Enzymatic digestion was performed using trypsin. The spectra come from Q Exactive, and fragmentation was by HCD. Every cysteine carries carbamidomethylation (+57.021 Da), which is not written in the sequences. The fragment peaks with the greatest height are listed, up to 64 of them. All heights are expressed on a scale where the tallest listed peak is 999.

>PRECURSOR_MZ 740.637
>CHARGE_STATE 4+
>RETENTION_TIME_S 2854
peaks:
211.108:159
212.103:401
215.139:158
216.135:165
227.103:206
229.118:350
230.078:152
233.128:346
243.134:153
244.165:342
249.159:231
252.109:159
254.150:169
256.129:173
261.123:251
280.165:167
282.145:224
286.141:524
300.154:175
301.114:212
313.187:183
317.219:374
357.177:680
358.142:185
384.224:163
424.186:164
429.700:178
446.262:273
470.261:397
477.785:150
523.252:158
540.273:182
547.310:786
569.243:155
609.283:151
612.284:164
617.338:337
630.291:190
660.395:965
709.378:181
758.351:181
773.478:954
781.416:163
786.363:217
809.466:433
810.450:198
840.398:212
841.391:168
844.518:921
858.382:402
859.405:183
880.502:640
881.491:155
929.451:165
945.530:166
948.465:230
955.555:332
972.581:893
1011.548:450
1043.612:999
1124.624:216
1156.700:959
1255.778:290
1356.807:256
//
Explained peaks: no ion series assigned
Ranked matches: unassigned